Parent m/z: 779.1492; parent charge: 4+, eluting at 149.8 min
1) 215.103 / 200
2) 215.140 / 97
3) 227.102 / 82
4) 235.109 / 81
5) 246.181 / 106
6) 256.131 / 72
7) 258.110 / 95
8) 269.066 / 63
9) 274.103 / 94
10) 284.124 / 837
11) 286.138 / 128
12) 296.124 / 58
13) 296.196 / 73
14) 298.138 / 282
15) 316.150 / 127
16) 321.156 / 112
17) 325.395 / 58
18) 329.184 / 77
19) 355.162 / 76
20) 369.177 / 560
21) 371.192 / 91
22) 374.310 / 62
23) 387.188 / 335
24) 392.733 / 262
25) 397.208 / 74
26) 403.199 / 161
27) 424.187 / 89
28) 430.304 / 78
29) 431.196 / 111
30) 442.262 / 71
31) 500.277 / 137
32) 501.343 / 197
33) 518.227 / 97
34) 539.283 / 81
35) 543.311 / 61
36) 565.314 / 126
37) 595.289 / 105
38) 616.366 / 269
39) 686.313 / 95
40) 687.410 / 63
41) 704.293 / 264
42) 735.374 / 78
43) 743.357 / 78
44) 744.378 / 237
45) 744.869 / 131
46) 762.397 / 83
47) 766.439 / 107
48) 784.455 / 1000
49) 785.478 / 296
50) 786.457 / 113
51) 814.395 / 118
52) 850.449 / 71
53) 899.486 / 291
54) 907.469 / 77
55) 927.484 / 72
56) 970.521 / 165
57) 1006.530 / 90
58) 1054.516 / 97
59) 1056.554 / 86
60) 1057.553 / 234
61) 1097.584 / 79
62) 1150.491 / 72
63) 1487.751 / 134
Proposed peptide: DVTAIAGPASEGMLVTLPADFSADPAN[+0.9840]AALVK (fairly high)
Monoisotopic mass: 3112.5638 Da
Precursor error: +1.2 ppm
Backbone bonds with an ion: 14 of 31
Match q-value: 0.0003
Protein match: Leucine/isoleucine/valine transporter subunit, periplasmic-binding component of ABC superfamily (livK1, Q1LKG9)
Organism: Cupriavidus metallidurans
Stretches of unproven order: D1-V2, A6-L17, P18-F21, A29-L30, V31-K32
Assignments:
246.181 → y2
430.304 → y4
501.343 → y5
616.366 → y6
687.410 → y7
784.455 → y8
392.733 → y8++
899.486 → y9
970.521 → y10
1057.553 → y11
1487.751 → y15
744.378 → y15++
215.103 → b2
316.150 → b3
387.188 → b4
500.277 → b5
735.374 → y15-H2O++
298.138 → b3-H2O
369.177 → b4-H2O
215.140 → internal TL
235.109 → internal FS
256.131 → internal PAS
258.110 → internal AN[+0.9840]A
274.103 → internal SEG
284.124 → internal PAD
355.162 → internal ADPA
371.192 → internal N[+0.9840]AAL
397.208 → internal LPAD
431.196 → internal EGML
518.227 → internal PADFS
539.283 → internal PAN[+0.9840]AAL

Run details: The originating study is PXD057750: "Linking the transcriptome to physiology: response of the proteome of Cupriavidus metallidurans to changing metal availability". Organism of origin: Cupriavidus metallidurans CH34. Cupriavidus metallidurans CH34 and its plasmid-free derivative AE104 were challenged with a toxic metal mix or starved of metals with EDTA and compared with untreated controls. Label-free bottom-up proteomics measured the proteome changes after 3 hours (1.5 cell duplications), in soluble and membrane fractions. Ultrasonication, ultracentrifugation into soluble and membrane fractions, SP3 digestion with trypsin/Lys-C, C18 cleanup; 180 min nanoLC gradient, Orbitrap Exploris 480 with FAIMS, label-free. Sample conditions: medium: Tris-buffered mineral salt medium with sodium gluconate. The digesting enzyme was trypsin. The measurements used Orbitrap Exploris 480 as the mass spectrometer and HCD for fragmentation.